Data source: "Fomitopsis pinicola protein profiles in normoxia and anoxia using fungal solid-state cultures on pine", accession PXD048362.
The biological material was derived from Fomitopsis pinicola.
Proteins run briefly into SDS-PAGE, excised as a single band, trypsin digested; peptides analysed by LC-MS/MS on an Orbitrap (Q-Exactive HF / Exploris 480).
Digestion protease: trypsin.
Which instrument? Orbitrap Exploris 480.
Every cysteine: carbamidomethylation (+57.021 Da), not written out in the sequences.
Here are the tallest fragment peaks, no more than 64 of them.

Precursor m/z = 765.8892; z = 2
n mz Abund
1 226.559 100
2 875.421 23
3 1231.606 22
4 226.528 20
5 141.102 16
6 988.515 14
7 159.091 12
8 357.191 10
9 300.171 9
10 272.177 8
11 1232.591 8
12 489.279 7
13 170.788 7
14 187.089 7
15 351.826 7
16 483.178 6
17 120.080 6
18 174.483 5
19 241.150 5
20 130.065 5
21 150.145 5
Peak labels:
  489.279 y5
  875.421 y9
  988.515 y10 +L
  1231.606 y12 +GW
  300.171 b2 +IW
  357.191 b3 +G
  272.177 a2
  159.091 Imm-W
What it could be:
1) IWGWLGDVDISGGR, fairly high
Modifications: none; Chemical formula: C70H103N19O20; Explained intensity: 35%; Bonds covered: 5 of 13; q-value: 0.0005; Observed mass: 1529.764 Da; Stretches of unproven order: I1-W2, G6-D9, I10-R14